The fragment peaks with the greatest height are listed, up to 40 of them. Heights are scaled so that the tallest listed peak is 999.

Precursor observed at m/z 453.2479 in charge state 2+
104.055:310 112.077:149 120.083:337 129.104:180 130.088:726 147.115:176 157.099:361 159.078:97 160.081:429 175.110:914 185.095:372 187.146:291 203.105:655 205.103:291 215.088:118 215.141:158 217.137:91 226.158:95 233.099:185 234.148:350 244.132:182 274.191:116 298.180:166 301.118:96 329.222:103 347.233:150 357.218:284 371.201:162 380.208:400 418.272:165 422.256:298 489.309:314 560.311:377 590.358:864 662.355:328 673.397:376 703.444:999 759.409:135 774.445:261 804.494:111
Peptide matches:
  MTIGDQIK (very high, 99%)
Modifications: none; Molecular formula: C38H68N10O13S; Calculated monoisotopic mass: 904.4688 Da; Matched intensity: 25%; Backbone bonds with an ion: 4 of 7; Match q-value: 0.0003; Measured neutral mass: 904.481 Da; Stretches of unproven order: G4-I7
Fragment ions:
m/z 130.088: y1-NH3
m/z 560.311: y5
m/z 673.397: y6
m/z 104.055: immonium M
m/z 205.103: a2
m/z 774.445: y7
m/z 233.099: b2
m/z 129.104: y1-H2O
m/z 147.115: y1
m/z 215.088: b2-H2O
m/z 301.118: GDQ internal
Further peaks fit a co-eluting peptide: TTLTAAISK/2 at m/z 453.27, with b2 203.105, y2 234.148, y3 347.233, y4 418.272, y5 489.309, y6 590.358, y7 703.444, y8 804.494

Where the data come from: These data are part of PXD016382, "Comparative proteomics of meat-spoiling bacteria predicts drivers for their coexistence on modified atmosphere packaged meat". The enzyme used for digestion was trypsin. The instrument in this experiment was Q Exactive HF-X; ions were fragmented by HCD.